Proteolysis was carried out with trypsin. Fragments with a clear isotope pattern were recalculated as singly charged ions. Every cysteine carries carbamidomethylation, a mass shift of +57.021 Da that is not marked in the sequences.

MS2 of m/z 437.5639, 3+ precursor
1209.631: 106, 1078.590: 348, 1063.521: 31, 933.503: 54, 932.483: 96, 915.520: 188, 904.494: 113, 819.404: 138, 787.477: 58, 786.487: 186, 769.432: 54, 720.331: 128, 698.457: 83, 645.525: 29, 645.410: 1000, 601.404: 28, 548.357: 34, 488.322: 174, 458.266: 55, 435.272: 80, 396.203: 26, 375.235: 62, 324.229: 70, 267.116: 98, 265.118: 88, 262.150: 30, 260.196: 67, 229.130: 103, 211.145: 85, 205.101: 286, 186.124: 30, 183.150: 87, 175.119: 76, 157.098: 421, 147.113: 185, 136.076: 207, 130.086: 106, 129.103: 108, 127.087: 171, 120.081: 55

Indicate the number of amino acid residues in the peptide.
Peptide length = 11 residues.

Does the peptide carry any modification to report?
The answer is no.

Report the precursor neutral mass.
1309.670 Da; that is (m/z − 1.00728) times 3.

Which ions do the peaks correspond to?
147.113 y1 | 260.196 y2 | 786.487 y7 | 915.520 y8 | 458.266 y8++ | 1078.590 y9 | 1209.631 y10 | 129.103 y1-H2O | 130.086 y1-NH3 | 205.101 a2 | 136.076 imm. Y

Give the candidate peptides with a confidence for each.
  TMYEGVRDVLK, firm

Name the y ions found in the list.
y1, y2, y7, y8, y9 and y10.

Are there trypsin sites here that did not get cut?
Total missed: 1 (after R7).

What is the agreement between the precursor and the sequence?
A theoretical m/z of 437.5640 puts the error at -0.1 ppm.